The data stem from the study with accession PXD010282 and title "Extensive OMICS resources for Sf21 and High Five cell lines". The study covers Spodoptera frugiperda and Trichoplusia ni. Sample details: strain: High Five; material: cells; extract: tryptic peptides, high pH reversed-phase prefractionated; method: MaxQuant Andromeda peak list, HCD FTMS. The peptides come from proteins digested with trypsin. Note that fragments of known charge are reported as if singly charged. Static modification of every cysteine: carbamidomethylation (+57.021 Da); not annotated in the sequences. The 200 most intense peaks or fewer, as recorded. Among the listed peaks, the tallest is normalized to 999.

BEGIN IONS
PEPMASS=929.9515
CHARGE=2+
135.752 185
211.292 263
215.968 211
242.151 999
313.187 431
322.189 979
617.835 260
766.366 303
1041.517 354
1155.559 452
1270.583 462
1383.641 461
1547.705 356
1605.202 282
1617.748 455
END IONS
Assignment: LQAYLDNFQSIEDFR - 99%
Precursor error: -0.7 ppm; Share of listed intensity explained: 76%; Bond coverage: 8 of 14; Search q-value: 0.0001; Protein match: La-related protein 1-like (LOC113508673, A0A7E5X2W4); Position in protein: 1168-1182; Neutral mass: 1857.888 Da; Order not fixed by the main ion series: L1-Q2, F8-Q9, S10-D13, F14-R15
Assigned peaks:
m/z 322.19: y2
m/z 766.37: y6
m/z 1041.52: y8
m/z 1155.56: y9
m/z 1270.58: y10
m/z 1383.64: y11
m/z 1617.75: y13
m/z 242.15: b2
m/z 313.19: b3